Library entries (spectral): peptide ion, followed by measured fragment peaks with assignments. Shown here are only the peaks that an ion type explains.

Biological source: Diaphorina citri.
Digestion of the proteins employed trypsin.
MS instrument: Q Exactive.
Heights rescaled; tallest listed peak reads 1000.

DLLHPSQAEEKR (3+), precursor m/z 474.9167
944.4769 | 240 y8 / 847.4239 | 99 y7 / 632.3311 | 104 y5 / 561.2993 | 137 y4 / 532.2693 | 82 y9-18^2 / 472.7419 | 181 y8^2 / 303.2126 | 95 y2 / 240.1338 | 79 b4^2
229.1178 | 159 b2 / 201.1232 | 723 a2 / 175.1189 | 386 y1 / 110.0714 | 1000 immonium H / 102.0553 | 177 immonium E / 101.0712 | 416 immonium Q
Estimated confidence: 0.99

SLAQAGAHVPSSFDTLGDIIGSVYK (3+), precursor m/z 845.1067
1699.8528 | 112 y16+i / 1698.8441 | 88 y16 / 1106.5626 | 83 b12 / 1064.5894 | 178 y10 / 1019.5303 | 78 b11 / 951.5162 | 1000 y9 / 894.4944 | 219 y8 / 835.4377 | 351 b9
779.4715 | 202 y7 / 736.3710 | 169 b8 / 735.3569 | 104 b15^2 / 726.3568 | 80 b15-18^2 / 666.3828 | 333 y6 / 553.2985 | 442 y5 / 534.2205 | 150 internal-PSSFD / 496.2757 | 88 y4
471.2574 | 72 b5 / 409.2432 | 67 y3 / 400.2209 | 82 b4 / 365.1927 | 132 internal-GAHV / 337.1610 | 68 internal-AGAH / 310.1767 | 218 y2 / 286.1398 | 160 internal-LGD / 272.1612 | 155 b3
266.1256 | 95 internal-GAH / 258.1462 | 79 internal-IGS / 244.1295 | 71 internal-GSV / 240.1336 | 58 internal-IGS-18 / 237.1347 | 57 internal-HV / 217.0823 | 106 internal-DT / 215.1391 | 104 internal-TL / 201.1232 | 515 b2
200.1029 | 110 internal-AQ / 187.1442 | 96 internal-TL-28 / 185.0923 | 61 internal-PS
Estimated confidence: 0.99